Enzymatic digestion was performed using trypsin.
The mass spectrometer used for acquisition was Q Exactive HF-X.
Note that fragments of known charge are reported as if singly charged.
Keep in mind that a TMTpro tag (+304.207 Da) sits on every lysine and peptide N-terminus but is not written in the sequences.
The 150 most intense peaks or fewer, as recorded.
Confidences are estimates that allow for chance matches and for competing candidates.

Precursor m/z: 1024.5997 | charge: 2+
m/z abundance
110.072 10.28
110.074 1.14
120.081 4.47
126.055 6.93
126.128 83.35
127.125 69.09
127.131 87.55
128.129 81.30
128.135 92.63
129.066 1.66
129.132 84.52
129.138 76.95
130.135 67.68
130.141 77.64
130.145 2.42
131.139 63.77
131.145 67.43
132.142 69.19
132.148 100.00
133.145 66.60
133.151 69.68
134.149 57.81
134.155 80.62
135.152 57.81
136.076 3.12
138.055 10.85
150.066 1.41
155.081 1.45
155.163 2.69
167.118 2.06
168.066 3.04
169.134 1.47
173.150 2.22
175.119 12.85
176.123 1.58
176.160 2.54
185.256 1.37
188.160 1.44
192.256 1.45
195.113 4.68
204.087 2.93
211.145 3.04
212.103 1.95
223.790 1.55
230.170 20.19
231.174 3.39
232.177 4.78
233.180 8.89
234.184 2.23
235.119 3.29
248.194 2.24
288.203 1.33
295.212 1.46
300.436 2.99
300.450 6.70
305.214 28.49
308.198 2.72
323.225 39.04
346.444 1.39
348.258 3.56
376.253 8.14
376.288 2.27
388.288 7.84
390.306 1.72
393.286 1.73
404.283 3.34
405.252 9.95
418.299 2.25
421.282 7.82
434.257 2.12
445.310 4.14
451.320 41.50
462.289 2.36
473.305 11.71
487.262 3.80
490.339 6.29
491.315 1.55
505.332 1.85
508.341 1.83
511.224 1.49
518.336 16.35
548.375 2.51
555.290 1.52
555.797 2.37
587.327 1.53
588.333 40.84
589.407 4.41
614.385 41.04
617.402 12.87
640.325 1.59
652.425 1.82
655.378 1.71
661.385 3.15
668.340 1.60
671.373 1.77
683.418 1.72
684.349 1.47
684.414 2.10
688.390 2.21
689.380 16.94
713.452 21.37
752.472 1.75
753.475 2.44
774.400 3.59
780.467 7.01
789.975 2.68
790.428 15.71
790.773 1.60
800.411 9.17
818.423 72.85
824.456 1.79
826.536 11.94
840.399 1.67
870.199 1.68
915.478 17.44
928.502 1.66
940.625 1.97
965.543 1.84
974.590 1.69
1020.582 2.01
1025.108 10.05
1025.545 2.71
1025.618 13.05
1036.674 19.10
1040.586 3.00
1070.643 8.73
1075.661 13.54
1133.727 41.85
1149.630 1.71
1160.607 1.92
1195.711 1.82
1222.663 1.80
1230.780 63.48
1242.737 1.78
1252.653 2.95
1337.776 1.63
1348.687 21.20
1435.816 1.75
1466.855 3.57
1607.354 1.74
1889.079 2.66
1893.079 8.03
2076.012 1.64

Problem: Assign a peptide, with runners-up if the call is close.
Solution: PADTEPPPLLVYK [confident, 99%]

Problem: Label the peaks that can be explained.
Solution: tag reporter (132.148), tag reporter (128.135), tag reporter (127.131), tag reporter (129.132), tag reporter (126.128), tag reporter (128.129), tag reporter (134.155), tag reporter (130.141), tag reporter (129.138), b5 (818.423), tag reporter (133.151), tag reporter (132.142), tag reporter (127.125), tag reporter (130.135), tag reporter (131.145), tag reporter (133.145), tag reporter (131.139), y8 (1230.780), tag reporter (134.149), tag reporter (135.152), y7 (1133.727), y1 (451.320), y2 (614.385), b3 (588.333), tag ion (305.214), y3 (713.452), y6 (1036.674), b6 (915.478), b4 (689.380), PPPLL internal (518.336), a5 (790.428), PPPLLV internal (617.402), y4 (826.536), b2 (473.305), PPPL internal (405.252), b5-H2O (800.411), PPLL internal (421.282), PP internal (195.113), a2 (445.310), a4 (661.385), imm Y (136.076), PL internal (211.145), PPL internal (308.198), tag reporter (130.145), PP-CO internal (167.118), b9 (1222.663), b4-H2O (671.373), PPLLVY internal (683.418)

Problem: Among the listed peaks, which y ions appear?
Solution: y1, y2, y3, y4, y6, y7 and y8.